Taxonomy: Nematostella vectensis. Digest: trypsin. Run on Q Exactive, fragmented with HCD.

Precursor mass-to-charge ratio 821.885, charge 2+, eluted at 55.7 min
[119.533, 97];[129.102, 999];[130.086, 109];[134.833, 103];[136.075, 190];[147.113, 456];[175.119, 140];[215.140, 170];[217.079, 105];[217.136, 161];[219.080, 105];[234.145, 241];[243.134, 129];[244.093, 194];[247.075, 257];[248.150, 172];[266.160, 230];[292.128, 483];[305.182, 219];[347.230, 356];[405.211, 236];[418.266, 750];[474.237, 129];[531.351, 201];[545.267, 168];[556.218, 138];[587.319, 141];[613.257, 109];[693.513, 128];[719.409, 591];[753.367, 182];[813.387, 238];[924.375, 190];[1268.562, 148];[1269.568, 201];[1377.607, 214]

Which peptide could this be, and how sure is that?
1) HKGDC[Carbamidomethyl]YYPGFIASK | very high, 99%

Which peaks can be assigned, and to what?
129.102 y1-H2O; 130.086 y1-NH3; 136.075 immonium Y; 147.113 y1; 234.145 y2; 248.150 b2-H2O; 266.160 b2; 305.182 y3; 418.266 y4; 613.257 b10++; 719.409 y7; 924.375 b7; 1377.607 y12